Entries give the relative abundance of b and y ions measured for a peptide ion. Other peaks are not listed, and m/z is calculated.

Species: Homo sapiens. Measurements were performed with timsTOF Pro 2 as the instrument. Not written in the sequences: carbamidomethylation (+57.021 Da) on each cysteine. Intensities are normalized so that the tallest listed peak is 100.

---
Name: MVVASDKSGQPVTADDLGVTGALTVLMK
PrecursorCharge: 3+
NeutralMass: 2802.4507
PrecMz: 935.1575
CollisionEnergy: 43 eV
masses: [231.116, 278.153, 330.185, 391.237, 401.222, 488.254, 490.306, 502.247, 545.320, 550.774, 591.353, 600.308, 601.862, 603.281, 650.832, 686.350, 704.438, 731.376, 801.377, 818.408, 832.496, 875.429, 886.430, 900.992, 933.544, 935.964, 986.488, 1003.488, 1032.612, 1050.518, 1089.634, 1101.096, 1158.609, 1199.609, 1202.718, 1237.644, 1287.178, 1300.657, 1317.745, 1329.180, 1336.712, 1371.694, 1432.772, 1486.721, 1503.809, 1601.748, 1604.856]
heights: [25, 66, 45, 54, 47, 12, 73, 35, 11, 22, 17, 58, 45, 60, 30, 78, 83, 65, 31, 25, 100, 27, 47, 45, 87, 51, 45, 39, 11, 73, 43, 18, 29, 37, 28, 42, 36, 25, 12, 26, 45, 13, 22, 39, 15, 13, 72]
ion: ["b2", "y2", "b3", "y3", "b4", "b5", "y4", "b10^2+", "y11^2+", "b11^2+", "y5", "b12^2+", "y12^2+", "b6", "b13^2+", "b14^2+", "y6", "b7", "b16^2+", "b8", "y8", "b9", "b18^2+", "y18^2+", "y9", "b19^2+", "b20^2+", "b10", "y10", "b22^2+", "y11", "y22^2+", "y23^2+", "b12", "y12", "y25^2+", "y26^2+", "b13", "y13", "b27^2+", "y27^2+", "b14", "y14", "b15", "y15", "b16", "y16"]

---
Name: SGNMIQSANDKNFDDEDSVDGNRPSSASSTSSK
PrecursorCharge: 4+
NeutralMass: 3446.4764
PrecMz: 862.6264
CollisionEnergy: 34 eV
masses: [259.104, 390.144, 503.228, 630.786, 631.287, 690.821, 718.319, 740.355, 761.833, 783.871, 789.356, 841.390, 903.399, 938.443, 1020.933, 1091.945, 1094.544, 1407.632, 1409.106]
heights: [15, 62, 26, 52, 80, 100, 28, 13, 35, 65, 28, 68, 67, 33, 52, 28, 40, 12, 56]
ion: ["b3", "b4", "b5", "b12^2+", "b6", "y14^2+", "b7", "y15^2+", "b14^2+", "y16^2+", "b8", "y9", "b9", "y10", "y20^2+", "b20^2+", "y11", "b13", "y27^2+"]

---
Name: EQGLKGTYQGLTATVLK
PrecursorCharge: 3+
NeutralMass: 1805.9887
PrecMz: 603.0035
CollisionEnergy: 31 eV
masses: [315.130, 531.350, 613.330, 632.398, 638.830, 802.503]
heights: [51, 29, 12, 26, 100, 23]
ion: ["b3", "y5", "b6", "y6", "b12^2+", "y8"]

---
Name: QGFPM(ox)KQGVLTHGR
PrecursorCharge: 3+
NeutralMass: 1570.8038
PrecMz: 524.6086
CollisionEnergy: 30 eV
masses: [369.199, 370.214, 434.243, 470.247, 583.331, 620.335, 739.421, 989.487]
heights: [48, 76, 71, 100, 84, 59, 76, 40]
ion: ["y3", "y7^2+", "y8^2+", "y4", "y5", "y11^2+", "y7", "b9"]

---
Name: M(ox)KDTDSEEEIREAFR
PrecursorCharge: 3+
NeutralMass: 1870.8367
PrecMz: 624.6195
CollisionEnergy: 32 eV
masses: [276.138, 322.187, 391.165, 393.224, 396.230, 460.751, 492.212, 522.267, 525.272, 589.794, 597.745, 607.239, 633.310, 690.823, 741.347, 791.452, 798.860, 862.908, 952.356, 1081.399]
heights: [9, 23, 42, 9, 67, 49, 25, 20, 33, 45, 42, 25, 72, 30, 100, 48, 33, 57, 46, 11]
ion: ["b2", "y2", "b3", "y3", "y6^2+", "y7^2+", "b4", "y4", "y8^2+", "y9^2+", "b10^2+", "b5", "y10^2+", "y11^2+", "y12^2+", "y6", "y13^2+", "y14^2+", "b8", "b9"]

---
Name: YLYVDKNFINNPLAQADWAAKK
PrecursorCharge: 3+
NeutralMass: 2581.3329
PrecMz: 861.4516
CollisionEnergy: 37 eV
masses: [275.208, 277.155, 346.245, 417.282, 440.218, 459.246, 494.764, 522.263, 599.833, 603.361, 635.827, 654.313, 656.854, 692.848, 713.875, 718.388, 741.375, 770.418, 782.408, 789.425, 897.465, 917.484, 988.521, 990.497, 1022.534, 1043.520, 1072.068, 1101.605, 1153.600, 1154.573, 1156.604, 1198.658, 1270.647, 1312.701, 1384.690, 1426.744]
heights: [52, 48, 25, 90, 47, 100, 40, 23, 55, 59, 23, 10, 15, 24, 42, 33, 12, 46, 61, 79, 53, 60, 67, 71, 47, 42, 24, 41, 49, 22, 25, 24, 10, 38, 38, 49]
ion: ["y2", "b2", "y3", "y4", "b3", "y8^2+", "y9^2+", "b8^2+", "y11^2+", "y5", "b10^2+", "b5", "y12^2+", "b11^2+", "y13^2+", "y6", "b12^2+", "y14^2+", "b6", "y7", "b15^2+", "y8", "y9", "b17^2+", "y18^2+", "b8", "y19^2+", "y10", "y20^2+", "b20^2+", "b9", "y11", "b10", "y12", "b11", "y13"]

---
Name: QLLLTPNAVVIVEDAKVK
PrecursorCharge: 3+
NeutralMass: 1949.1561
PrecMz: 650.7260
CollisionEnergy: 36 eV
masses: [246.181, 355.234, 374.276, 445.313, 468.318, 560.340, 569.366, 689.383, 691.406, 741.930, 780.461, 788.451, 851.499, 901.535, 902.533, 1000.604, 1049.635, 1099.672, 1170.709, 1284.752]
heights: [22, 66, 32, 71, 25, 44, 65, 27, 39, 28, 59, 52, 36, 11, 11, 100, 11, 26, 9, 20]
ion: ["y2", "b3", "y3", "y4", "b4", "y5", "b5", "y6", "y13^2+", "y14^2+", "b7", "y7", "b8", "y8", "b17^2+", "y9", "b10", "y10", "y11", "y12"]

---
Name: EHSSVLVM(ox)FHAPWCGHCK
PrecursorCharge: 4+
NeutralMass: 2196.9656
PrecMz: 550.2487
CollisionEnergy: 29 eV
masses: [267.109, 307.143, 354.141, 441.173, 444.202, 472.697, 501.224, 540.241, 653.325, 661.254, 723.797, 773.331, 847.334, 1446.586]
heights: [35, 63, 33, 12, 55, 57, 32, 100, 27, 60, 51, 33, 15, 45]
ion: ["b2", "y2", "b3", "b4", "y3", "y7^2+", "y4", "b5", "b6", "y5", "y11^2+", "y12^2+", "y6", "y11"]

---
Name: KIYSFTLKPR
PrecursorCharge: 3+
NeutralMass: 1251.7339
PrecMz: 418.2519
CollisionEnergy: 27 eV
masses: [272.172, 381.237, 400.267, 513.351, 614.398, 639.350, 761.467, 848.499]
heights: [18, 100, 38, 42, 30, 38, 24, 21]
ion: ["y2", "y6^2+", "y3", "y4", "y5", "b5", "y6", "y7"]

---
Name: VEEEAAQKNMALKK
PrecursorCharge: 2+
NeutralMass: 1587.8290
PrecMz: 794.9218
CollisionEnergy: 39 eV
masses: [358.161, 388.292, 487.203, 558.241, 629.278, 704.412, 832.507, 999.474, 1031.603, 1102.640, 1201.552, 1231.683, 1314.636]
heights: [34, 41, 89, 100, 16, 51, 18, 39, 93, 39, 89, 61, 38]
ion: ["b3", "y3", "b4", "b5", "b6", "y6", "y7", "b9", "y9", "y10", "b11", "y11", "b12"]

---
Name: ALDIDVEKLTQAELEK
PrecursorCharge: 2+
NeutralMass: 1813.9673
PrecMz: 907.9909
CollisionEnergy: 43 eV
masses: [300.155, 413.239, 589.319, 627.335, 717.378, 756.377, 818.425, 997.556, 1059.604, 1188.647]
heights: [51, 92, 32, 76, 100, 15, 31, 47, 64, 67]
ion: ["b3", "b4", "y5", "b6", "y6", "b7", "y7", "b9", "y9", "y10"]

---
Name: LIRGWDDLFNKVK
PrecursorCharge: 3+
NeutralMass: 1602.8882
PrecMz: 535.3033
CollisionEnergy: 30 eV
masses: [374.276, 383.277, 428.719, 488.319, 635.388, 741.404, 856.431, 1116.584]
heights: [12, 9, 39, 25, 20, 21, 100, 32]
ion: ["y3", "b3", "b7^2+", "y4", "y5", "b6", "b7", "b9"]

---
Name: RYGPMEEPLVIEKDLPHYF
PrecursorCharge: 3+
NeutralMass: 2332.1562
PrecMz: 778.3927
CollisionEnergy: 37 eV
masses: [480.716, 537.258, 563.261, 586.792, 734.329, 791.372, 863.372, 1073.508, 1172.577]
heights: [84, 54, 100, 85, 48, 49, 16, 67, 69]
ion: ["b8^2+", "b9^2+", "y4", "b10^2+", "b6", "y6", "b7", "b9", "b10"]